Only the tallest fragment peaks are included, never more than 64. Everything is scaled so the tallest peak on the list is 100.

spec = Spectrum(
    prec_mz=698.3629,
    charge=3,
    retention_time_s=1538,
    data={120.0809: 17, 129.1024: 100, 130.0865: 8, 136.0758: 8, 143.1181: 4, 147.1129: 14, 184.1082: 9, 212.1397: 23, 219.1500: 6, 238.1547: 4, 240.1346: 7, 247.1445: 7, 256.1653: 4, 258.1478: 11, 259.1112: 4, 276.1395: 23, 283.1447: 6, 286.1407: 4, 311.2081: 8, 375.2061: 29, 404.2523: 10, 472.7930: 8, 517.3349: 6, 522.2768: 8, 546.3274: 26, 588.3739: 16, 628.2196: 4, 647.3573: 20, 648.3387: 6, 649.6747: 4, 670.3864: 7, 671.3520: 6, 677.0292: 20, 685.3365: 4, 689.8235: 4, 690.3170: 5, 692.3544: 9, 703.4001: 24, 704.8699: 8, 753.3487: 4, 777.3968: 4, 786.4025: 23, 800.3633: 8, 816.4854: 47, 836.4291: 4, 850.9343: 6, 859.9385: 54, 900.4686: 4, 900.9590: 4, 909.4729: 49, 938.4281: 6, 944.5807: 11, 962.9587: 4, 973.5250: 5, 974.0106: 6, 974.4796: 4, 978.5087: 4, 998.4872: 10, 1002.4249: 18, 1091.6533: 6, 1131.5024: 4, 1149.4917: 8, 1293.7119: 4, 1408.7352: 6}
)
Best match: M[+15.9949]KVFYDSDFKLDALKEK
Match confidence: 99%
PTMs: oxidation on M1
Formula: C96H149N21O29S
Calculated monoisotopic mass: 2092.0551 Da
Matched intensity: 86%
Protein's organism: Methanococcus maripaludis
Precursor neutral mass: 2092.067 Da
Identified fragments:
120.08 imm F
129.10 y1-H2O
130.09 y1-NH3
136.08 imm Y
147.11 y1
212.14 b2-CH4SO
219.15 internal VF-CO
247.14 internal VF
258.15 y2-H2O
259.11 b2-NH3
276.14 b2
311.21 b3-CH4SO
375.21 b3
404.25 y3
472.79 y8++
517.33 y4
522.28 b4
546.33 y9++
588.37 y5
647.36 y11++
677.03 precursor-CH4SO+++
685.34 b5
692.35 precursor-H2O+++
703.40 y6
704.87 y12++
753.35 b12++
777.40 y13-H2O++
786.40 y13++
800.36 b6
816.49 y7
850.93 y14-H2O++
859.94 y14++
900.96 b15-NH3++
909.47 b15++
938.43 b8-CH4SO
944.58 y8
973.53 y16++
1002.42 b8
1091.65 y9
1149.49 b9
1293.71 y11
1408.74 y12

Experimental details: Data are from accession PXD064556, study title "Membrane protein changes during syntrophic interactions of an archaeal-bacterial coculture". Organisms in this study: Nitratidesulfovibrio vulgaris str. Hildenborough and Methanococcus maripaludis S2. Sample details: treatment: monoculture; material: whole cells; medium: CCMA medium, anaerobic, 37 °C; time: stationary phase. Proteins were digested with trypsin. Fragmentation by HCD; spectra measured on Orbitrap Exploris 480.